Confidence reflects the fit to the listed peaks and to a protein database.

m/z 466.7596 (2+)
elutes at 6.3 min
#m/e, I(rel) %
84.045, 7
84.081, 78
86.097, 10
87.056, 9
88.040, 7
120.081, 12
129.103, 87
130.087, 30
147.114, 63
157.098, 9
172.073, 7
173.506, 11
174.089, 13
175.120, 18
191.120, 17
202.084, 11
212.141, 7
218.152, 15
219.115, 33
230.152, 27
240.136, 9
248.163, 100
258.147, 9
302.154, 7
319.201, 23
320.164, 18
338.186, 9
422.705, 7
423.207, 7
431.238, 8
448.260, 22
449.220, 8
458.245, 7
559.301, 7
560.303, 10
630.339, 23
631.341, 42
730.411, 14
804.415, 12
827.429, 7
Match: KEAEEKAK
Assignment confidence: probable
Modified residues: none
Formula: C39H69N11O15
Calculated monoisotopic mass: 931.4975 Da
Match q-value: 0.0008
Neutral mass: 931.505 Da
Order taken from the database: A3-K6
Marked peaks:
* 84.05 = Imm-E-18
* 84.08 = Imm-K-17
* 129.10 = y1-18
* 130.09 = y1-17
* 147.11 = y1
* 218.15 = y2
* 230.15 = a2
* 240.14 = b2-18
* 258.15 = b2
* 338.19 = y6(2+)
* 458.25 = precursor-17(2+)
* 804.42 = y7

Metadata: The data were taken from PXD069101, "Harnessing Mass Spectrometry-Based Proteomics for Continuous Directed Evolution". Sample organism: Saccharomyces cerevisiae. The sample: method: nano C18 LC, Orbitrap Fusion DDA, label-free. The digesting enzyme was trypsin. MS2 fragmentation method: HCD.